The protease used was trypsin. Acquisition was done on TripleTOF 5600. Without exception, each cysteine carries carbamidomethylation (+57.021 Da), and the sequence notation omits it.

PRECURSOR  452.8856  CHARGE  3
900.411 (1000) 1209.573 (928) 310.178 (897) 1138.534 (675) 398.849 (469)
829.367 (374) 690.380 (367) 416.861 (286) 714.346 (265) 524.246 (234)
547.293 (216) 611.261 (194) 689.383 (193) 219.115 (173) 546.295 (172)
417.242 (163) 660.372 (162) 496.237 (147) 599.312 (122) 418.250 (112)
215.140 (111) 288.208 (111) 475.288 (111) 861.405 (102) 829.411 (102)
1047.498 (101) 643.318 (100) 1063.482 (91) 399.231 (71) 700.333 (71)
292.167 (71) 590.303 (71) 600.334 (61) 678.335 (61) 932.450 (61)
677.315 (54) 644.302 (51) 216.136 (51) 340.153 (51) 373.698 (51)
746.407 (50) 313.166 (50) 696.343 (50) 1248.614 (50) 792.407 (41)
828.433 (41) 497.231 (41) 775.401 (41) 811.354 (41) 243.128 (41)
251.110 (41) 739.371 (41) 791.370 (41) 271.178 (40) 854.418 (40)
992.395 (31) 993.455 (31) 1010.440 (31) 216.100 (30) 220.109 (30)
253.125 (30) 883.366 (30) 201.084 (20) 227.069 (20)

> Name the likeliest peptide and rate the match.
FAERLEDADYK - 0.99

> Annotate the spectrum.
219.115 → b2
292.167 → y2-H2O
310.178 → y2
373.698 → b6++
496.237 → y4
524.246 → b9++
611.261 → y5
861.405 → b7
932.450 → b8
1138.534 → y9
1209.573 → y10

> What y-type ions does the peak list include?
y2, y4, y5, y9 and y10.